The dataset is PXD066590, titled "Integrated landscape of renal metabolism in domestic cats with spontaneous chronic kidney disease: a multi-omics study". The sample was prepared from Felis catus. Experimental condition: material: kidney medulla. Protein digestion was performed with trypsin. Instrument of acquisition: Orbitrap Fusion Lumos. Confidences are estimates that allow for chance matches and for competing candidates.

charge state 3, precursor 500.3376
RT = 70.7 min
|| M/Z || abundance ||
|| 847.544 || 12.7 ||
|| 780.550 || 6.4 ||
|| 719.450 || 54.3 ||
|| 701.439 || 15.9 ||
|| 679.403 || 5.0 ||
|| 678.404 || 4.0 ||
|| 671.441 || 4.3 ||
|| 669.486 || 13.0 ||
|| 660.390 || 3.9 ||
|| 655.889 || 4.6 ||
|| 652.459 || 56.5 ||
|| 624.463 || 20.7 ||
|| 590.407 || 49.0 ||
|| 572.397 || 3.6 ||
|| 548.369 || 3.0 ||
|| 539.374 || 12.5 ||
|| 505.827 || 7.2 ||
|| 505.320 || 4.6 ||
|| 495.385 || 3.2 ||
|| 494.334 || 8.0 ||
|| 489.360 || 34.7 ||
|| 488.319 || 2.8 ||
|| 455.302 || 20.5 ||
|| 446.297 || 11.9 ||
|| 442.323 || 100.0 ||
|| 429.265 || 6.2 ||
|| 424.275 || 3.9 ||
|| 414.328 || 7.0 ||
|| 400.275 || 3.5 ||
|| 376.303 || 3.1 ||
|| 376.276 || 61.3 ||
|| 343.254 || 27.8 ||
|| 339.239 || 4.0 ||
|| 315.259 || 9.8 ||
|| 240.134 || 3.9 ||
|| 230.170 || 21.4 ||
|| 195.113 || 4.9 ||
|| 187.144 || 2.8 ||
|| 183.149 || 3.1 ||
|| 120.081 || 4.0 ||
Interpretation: LVPLK(tmt)ETIK(tmt), probability 0.98
PTMs: a TMT 6/10/11-plex tag on K5 and a TMT 6/10/11-plex tag on K9; Theoretical neutral mass: 1497.9900 Da; Precursor mass error: +0.6 ppm; Bonds covered: 4 of 8; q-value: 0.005; Order not fixed by the main ion series: L1-K5
Fragment matches:
- 376.28: y1
- 719.45: y4
- 590.41: y3
- 489.36: y2
- 230.17: whole tag
- 455.30: b6^2
- 701.44: y4-H2O
- 446.30: b6-H2O^2
- 494.33: prec-H2O^3
- 505.83: b7^2
- 780.55: b5
- 572.40: y3-H2O